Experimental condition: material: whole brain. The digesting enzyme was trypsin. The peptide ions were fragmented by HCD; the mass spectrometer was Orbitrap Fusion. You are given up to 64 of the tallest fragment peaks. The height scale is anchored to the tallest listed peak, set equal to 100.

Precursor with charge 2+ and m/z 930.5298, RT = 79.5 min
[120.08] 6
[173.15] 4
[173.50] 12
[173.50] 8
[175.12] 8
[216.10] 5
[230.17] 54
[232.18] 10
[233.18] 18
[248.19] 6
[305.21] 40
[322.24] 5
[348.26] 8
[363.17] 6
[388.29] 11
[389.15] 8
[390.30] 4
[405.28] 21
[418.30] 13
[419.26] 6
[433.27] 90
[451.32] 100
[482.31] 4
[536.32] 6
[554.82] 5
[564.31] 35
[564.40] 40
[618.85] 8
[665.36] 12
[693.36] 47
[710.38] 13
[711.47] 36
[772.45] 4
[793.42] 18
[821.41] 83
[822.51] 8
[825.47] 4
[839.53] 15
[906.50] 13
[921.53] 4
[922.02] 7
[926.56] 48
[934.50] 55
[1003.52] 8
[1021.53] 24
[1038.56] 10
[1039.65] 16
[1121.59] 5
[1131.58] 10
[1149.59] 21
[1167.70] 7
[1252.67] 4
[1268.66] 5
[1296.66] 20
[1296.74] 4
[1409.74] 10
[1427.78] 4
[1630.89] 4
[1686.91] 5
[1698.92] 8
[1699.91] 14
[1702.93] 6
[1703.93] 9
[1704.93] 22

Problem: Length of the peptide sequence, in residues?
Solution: 10 residues in total.

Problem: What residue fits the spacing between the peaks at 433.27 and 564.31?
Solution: The gap is 131.04, which matches methionine (M), residue mass 131.04.

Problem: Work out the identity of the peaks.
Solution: 451.32 y(1) +K[+304.2071]; 564.40 y(2) +L; 711.47 y(3) +F; 839.53 y(4) +Q; 926.56 y(5) +S; 1039.65 y(6) +I; 1167.70 y(7) +Q; 1296.74 y(8) +E; 1427.78 y(9) +M; 433.27 b(1) +[+304.2071]-Q; 564.31 b(2) +M; 693.36 b(3) +E; 821.41 b(4) +Q; 934.50 b(5) +I; 1021.53 b(6) +S; 1149.59 b(7) +Q; 1296.66 b(8) +F; 1409.74 b(9) +L; 822.51 y(4)-NH3; 1003.52 b(6)-H2O; 1131.58 b(7)-H2O; 405.28 a(1); 536.32 a(2); 665.36 a(3); 793.42 a(4); 906.50 a(5); 1121.59 a(7); 1268.66 a(8); 921.53 precursor-H2O 2+; 922.02 precursor-NH3 2+; 216.10 internal-SQ; 363.17 internal-SQF; 389.15 internal-MEQ; 120.08 imm F; 305.21 intact tag

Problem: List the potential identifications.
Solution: [+304.2071]-QMEQISQFLK[+304.2071] (confident)

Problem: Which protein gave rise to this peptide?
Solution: Transgelin-3 (Tagln3, P37805), residues 89 to 98.